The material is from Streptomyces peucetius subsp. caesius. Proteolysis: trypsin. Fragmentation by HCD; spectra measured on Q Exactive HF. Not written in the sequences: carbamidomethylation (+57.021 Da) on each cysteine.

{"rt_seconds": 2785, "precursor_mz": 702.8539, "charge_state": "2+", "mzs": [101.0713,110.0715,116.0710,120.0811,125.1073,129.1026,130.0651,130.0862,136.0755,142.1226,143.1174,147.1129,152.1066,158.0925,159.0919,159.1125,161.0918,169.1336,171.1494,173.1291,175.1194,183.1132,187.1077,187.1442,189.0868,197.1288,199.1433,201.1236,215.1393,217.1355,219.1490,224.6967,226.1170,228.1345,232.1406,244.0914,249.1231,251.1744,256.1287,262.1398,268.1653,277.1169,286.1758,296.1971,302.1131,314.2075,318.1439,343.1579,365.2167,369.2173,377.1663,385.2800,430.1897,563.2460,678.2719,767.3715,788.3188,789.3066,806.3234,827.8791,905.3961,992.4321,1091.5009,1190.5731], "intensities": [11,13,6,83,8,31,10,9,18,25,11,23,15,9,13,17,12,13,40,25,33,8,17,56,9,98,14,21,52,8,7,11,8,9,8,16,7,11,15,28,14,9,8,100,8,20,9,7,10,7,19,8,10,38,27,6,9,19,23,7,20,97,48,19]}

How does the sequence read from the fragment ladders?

The precursor has m/z 702.8539 and charge 2+, which gives a neutral mass of 1403.693 Da.

We read the y series from the C-terminus, starting from water plus a proton (19.018):
y1 147.1129: +128.0951 = K
y2 262.1398: +115.0269 = D
y3 377.1663: +115.0265 = D
y4 563.2460: +186.0797 = W
y5 678.2719: +115.0259 = D
y7 905.3961: +227.1242 = perhaps A + R, or L/I + N, or Q + V (order unknown)
y8 992.4321: +87.0360 = S
y9 1091.5009: +99.0688 = V
y10 1190.5731: +99.0722 = V
Mass difference, last y ion to MH+: 214.13 = perhaps L/I + T (order unknown)

From a start of one proton (1.007), the b ions read from the N-terminal end:
b2 215.1393: +214.1320 = perhaps L/I + T (order unknown)
b3 314.2075: +99.0682 = V

Reading, N- to C-terminus: {214.1320}VVS{227.1242}DWDDK (unresolved stretches are given as masses).

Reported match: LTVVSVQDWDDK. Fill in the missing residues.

Gap 214.1320 -> LT (214.132)
Gap 227.1242 -> VQ (227.127)
Peptide mass: 1403.693 Da (calculated).

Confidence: high
Assignments:
101.0713	imm Q
129.1026	y1-H2O
130.0862	y1-NH3
147.1129	y1
159.0919	imm W
159.1125	int(VS-CO)
171.1494	int(VV-CO)
173.1291	int(TV-CO)
183.1132	int(TV-H2O)
187.1077	int(VS)
187.1442	a2
197.1288	b2-H2O
199.1433	int(VV)
201.1236	int(TV)
215.1393	b2
228.1345	int(VQ)
244.0914	int(QD)
262.1398	y2
268.1653	int(VVS-H2O)
286.1758	int(VVS)
296.1971	b3-H2O
302.1131	int(DW)
314.2075	b3
377.1663	y3
563.2460	y4
678.2719	y5
788.3188	y6-H2O
789.3066	y6-NH3
905.3961	y7
992.4321	y8
1091.5009	y9
1190.5731	y10